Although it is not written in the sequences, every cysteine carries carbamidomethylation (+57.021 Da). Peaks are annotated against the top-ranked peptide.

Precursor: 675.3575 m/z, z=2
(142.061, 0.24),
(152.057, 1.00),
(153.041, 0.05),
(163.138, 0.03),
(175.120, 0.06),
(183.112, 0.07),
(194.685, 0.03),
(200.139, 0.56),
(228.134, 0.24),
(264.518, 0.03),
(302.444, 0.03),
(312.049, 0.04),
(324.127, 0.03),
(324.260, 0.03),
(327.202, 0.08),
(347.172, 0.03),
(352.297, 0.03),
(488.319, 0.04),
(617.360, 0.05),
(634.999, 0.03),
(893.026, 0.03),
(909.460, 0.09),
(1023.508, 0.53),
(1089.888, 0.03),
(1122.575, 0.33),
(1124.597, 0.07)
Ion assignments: y1 = 175.12; a2 = 200.14; b2 = 228.13; b3 = 327.20; y4 = 488.32; y5 = 617.36; y7 = 909.46; y8 = 1023.51; y9 = 1122.58
Hits:
#1 NLVNYEESLLR (confidence 99%)
Mods: none
Chemical formula: C59H96N16O20
Calculated monoisotopic mass: 1348.6987 Da
Matched intensity: 52%
Source protein: Nucleolar complex protein 3 homolog (C37H5.5, P91136)
Residues: 283-293
Taxon: Caenorhabditis elegans
Order not fixed by the main ion series: N1-L2, Y5-E6, S8-L10

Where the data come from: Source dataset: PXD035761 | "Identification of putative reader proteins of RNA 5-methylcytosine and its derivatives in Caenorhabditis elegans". This sample is of Caenorhabditis elegans origin. The sample: material: whole worm lysate, RNA bait pulldown; time: gravid adult; medium: NGM plates with E. coli HB101. The sample was digested using trypsin. Measured on Q Exactive. Multiply charged fragments may be listed at their singly charged m/z, since the data were charge-deconvoluted.